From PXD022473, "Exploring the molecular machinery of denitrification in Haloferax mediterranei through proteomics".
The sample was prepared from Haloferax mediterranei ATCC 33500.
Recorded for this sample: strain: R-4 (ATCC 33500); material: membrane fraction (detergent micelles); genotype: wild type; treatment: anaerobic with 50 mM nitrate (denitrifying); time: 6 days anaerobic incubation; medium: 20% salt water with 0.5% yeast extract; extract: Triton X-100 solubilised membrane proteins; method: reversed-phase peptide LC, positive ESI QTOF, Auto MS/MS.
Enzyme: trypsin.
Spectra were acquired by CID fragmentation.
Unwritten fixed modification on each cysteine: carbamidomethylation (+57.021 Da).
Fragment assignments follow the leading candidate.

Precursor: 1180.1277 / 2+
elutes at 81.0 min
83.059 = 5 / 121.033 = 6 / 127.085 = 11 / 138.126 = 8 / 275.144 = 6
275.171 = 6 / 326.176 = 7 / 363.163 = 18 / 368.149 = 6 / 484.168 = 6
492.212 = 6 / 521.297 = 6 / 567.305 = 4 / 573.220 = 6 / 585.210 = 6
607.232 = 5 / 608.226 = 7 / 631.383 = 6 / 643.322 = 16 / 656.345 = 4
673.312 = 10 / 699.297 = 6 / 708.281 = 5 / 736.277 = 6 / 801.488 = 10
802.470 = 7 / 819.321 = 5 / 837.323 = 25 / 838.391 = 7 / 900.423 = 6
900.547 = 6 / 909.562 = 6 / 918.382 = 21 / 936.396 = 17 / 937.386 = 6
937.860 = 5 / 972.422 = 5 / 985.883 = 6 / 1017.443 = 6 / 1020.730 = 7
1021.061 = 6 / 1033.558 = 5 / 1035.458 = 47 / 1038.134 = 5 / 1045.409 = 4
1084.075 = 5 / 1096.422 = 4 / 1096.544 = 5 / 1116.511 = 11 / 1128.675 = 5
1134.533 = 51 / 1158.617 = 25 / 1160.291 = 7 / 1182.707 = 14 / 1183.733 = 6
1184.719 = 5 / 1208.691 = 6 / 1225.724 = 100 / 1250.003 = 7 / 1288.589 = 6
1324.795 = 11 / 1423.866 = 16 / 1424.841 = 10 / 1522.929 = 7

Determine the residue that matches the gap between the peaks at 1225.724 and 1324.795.
Subtraction gives 99.071, which matches the residue mass of valine (V) (99.068).

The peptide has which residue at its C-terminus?
K = lysine.

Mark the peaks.
275.171: y2 | 363.163: b3 | 492.212: b4 | 607.232: b5 | 631.383: y6 | 708.281: a6 | 736.277: b6 | 801.488: y8 | 819.321: b7-H2O | 837.323: b7 | 900.547: y9 | 918.382: b8-H2O | 936.396: b8 | 1017.443: b9-H2O | 1035.458: b9 | 1116.511: b10-H2O | 1128.675: y11 | 1134.533: b10 | 1208.691: y12-NH3 | 1225.724: y12 | 1288.589: b12 | 1324.795: y13 | 1423.866: y14 | 1522.929: y15

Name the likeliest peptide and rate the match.
#1 YAQEDETVVVPGK[Carbamyl]VLGSGVLQK: 90%